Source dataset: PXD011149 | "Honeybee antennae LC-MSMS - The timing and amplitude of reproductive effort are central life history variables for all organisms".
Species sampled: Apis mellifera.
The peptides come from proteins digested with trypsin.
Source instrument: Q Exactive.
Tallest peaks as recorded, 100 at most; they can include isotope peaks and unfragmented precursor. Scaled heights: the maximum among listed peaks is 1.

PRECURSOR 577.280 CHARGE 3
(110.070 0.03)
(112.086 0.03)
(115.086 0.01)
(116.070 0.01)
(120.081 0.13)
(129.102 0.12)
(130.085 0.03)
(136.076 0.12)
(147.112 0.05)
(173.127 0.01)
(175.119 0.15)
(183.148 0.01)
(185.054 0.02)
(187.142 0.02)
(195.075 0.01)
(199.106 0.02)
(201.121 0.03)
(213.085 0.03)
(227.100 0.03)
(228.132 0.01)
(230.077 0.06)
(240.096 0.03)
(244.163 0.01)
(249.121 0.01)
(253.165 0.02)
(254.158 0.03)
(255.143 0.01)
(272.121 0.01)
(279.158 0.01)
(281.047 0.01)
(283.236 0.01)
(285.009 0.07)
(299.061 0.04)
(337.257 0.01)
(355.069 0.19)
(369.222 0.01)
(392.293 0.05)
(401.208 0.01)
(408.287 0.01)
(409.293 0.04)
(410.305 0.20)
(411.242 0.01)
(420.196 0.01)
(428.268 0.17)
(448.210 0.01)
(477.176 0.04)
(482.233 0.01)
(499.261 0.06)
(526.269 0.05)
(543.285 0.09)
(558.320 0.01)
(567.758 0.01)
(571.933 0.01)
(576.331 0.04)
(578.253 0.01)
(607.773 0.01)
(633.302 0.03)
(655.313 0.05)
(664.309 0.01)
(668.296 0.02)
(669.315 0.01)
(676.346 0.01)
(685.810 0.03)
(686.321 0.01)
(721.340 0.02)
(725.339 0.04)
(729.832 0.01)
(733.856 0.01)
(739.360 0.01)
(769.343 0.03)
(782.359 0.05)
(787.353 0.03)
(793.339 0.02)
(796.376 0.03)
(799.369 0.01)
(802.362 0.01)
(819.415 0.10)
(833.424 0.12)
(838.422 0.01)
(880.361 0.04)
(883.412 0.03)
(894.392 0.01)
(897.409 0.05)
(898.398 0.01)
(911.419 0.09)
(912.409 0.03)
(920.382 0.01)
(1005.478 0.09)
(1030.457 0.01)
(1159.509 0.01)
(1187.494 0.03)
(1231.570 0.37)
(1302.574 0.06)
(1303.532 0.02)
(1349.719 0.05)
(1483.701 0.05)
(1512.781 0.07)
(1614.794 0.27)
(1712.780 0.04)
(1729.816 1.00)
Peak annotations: y1 +R at 175.119; y3 +RP at 428.268; y6 +FED at 819.415; y8 +GE at 1005.478; y9(2+) +E at 567.758; y10 +P at 1231.570; y13 +NLR at 1614.794; b2 +DN at 230.077; b4 +LR at 499.261; b8 at 911.419; b11 +FED at 1302.574; b12(2+) +R at 729.832; y2-NH3 at 255.143; y3-NH3 at 411.242; y4-NH3 at 526.269; y5-NH3 at 655.313; y6-H2O(2+) at 401.208; y10-NH3(2+) at 607.773; b4-NH3 at 482.233; b8-NH3 at 894.392; p at 1729.816; imm(R-NH3) at 112.086; imm(F) at 120.081
Interpretation: DNLRPEGEFEDRPR
Reliability: 0.99
Also possible: none
Modified residues: none
Formula: C72H112N24O26
Monoisotopic mass: 1728.8180 Da
Share of listed intensity explained: 52%
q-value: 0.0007
From protein: Titin isoform X1 (LOC408677, A0A7M7GXZ5)
Protein positions: 2084-2097
Species: Apis mellifera
Neutral mass: 1728.818 Da
Residues whose order the peaks leave open: L3-R4, G7-E8, F9-D11